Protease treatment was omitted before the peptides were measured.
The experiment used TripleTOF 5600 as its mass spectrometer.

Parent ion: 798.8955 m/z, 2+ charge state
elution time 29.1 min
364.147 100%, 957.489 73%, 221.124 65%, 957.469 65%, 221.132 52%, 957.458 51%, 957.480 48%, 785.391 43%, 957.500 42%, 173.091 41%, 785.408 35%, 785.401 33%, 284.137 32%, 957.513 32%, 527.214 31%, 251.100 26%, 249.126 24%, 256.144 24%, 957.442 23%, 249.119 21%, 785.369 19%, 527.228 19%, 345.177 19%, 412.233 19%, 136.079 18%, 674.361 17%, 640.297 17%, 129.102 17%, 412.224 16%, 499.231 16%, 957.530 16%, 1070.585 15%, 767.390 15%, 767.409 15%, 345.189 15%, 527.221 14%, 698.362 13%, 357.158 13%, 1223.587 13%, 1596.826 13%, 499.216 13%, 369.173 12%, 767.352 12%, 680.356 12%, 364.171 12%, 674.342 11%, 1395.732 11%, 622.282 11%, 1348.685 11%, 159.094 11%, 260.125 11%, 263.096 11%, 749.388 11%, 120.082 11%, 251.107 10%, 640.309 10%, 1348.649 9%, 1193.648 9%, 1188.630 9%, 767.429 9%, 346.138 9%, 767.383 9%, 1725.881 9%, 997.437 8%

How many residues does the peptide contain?
Residues: 14.

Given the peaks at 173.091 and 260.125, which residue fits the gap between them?
The gap comes to 87.034. The residue that fits is serine (S), residue mass 87.032.

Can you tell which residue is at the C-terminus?
G (glycine).

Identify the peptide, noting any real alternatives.
TFDYIPWKGQTSPG, probability 0.99

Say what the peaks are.
364.147 [b3], 221.132 [a2], 957.480 [y9], 173.091 [y2], 527.214 [b4], 249.126 [b2], 412.233 [internal-PWK], 640.297 [b5], 1070.585 [y10], 698.362 [internal-PWKGQT], 499.216 [a4], 674.342 [y7], 622.282 [b5-H2O], 159.094 [W immonium], 260.125 [y3], 120.082 [F immonium], 1348.649 [y12], 346.138 [b3-H2O]

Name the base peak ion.
The m/z 364.147 peak is b3, meaning the first 3 residues (TFD), charge 1+.

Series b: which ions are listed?
b2, b3, b4 and b5.